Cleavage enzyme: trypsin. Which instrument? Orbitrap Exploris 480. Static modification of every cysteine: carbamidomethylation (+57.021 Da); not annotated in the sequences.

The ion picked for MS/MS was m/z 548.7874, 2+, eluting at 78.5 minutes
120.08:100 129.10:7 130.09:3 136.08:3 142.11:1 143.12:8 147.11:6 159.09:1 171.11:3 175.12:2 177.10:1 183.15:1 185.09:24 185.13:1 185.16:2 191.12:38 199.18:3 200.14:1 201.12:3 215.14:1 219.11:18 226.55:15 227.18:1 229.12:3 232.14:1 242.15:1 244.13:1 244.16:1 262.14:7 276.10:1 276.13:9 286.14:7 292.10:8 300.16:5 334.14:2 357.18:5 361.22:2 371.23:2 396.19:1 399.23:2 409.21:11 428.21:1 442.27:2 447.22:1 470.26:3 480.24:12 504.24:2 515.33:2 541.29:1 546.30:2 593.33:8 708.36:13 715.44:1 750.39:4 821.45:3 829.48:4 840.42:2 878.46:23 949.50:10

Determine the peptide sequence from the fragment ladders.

Precursor: m/z 548.7874; charge: 2+; neutral mass: 1095.560 Da.

y-ion series, C-terminus onward, starting at 19.018 (water plus a proton):
y1 147.11: +128.09 = K
y2 262.14: +115.03 = D
y3 409.21: +147.07 = F
y4 480.24: +71.03 = A
y5 593.33: +113.09 = L/I
y6 708.36: +115.03 = D
y8 878.46: +170.10 = a gap that may be A + V, or G + L/I (this step gives no order)
y9 949.50: +71.04 = A
Last y ion to whole peptide (MH+): 147.07 = F

We read the b series from the N-terminus, starting from a proton (1.007):
b2 219.11: +218.10 = a gap that may be A + F (this step gives no order)
b3 276.13: +57.02 = G
b5 504.24: +228.11 = a gap that may be D + L/I, or E + V, or M + P (this step gives no order)

Between the cleavages of b 276.13 and y 708.36, by the precursor mass: 113.08 = L/I

The peptide in the match is FAGIDIAFDK, at 1095.560 Da by calculation. Telling L from I takes more than these masses.

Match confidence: 99%
Annotated peaks: 120.08 = immonium F; 129.10 = y(1)-H2O; 130.09 = y(1)-NH3; 143.12 = internal-GI-CO; 147.11 = y(1); 171.11 = internal-GI; 185.13 = internal-IA; 191.12 = a(2); 201.12 = internal-ID-CO; 219.11 = b(2); 229.12 = internal-ID; 242.15 = internal-AGI; 244.13 = y(2)-H2O; 262.14 = y(2); 276.13 = b(3); 286.14 = internal-GID; 300.16 = internal-DIA; 334.14 = internal-AFD; 357.18 = internal-AGID; 399.23 = internal-GIDI; 409.21 = y(3); 447.22 = internal-DIAF; 480.24 = y(4); 504.24 = b(5); 593.33 = y(5); 708.36 = y(6); 878.46 = y(8); 949.50 = y(9)